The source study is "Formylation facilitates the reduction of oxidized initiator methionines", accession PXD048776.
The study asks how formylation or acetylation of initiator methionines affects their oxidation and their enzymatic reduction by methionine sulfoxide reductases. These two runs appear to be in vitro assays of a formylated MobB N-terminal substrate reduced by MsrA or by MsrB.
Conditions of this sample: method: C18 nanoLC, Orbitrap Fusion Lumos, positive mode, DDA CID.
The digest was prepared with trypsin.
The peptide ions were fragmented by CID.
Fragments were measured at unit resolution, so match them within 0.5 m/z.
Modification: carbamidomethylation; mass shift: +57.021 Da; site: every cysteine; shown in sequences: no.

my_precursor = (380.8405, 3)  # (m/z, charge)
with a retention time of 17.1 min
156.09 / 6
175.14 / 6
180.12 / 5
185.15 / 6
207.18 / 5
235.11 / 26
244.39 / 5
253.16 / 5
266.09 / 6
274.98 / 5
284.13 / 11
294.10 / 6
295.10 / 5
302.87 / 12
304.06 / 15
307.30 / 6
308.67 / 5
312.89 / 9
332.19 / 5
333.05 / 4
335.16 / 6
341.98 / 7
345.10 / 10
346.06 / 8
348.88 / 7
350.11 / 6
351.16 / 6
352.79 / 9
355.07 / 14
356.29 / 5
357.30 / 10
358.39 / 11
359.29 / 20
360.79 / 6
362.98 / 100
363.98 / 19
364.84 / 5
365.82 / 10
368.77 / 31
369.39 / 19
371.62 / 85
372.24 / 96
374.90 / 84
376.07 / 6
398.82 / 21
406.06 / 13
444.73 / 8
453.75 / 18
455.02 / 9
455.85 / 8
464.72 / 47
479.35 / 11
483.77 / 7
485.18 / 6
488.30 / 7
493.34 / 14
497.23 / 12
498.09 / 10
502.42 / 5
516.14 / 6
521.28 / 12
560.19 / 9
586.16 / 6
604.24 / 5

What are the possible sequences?
FSHGSPEDHK (99%)

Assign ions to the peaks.
207.18 a2; 235.11 b2; 284.13 y2; 371.62 b7^2+; 372.24 b3; 374.90 precursor-H2O^3+; 453.75 y8^2+; 497.23 y9^2+; 516.14 b5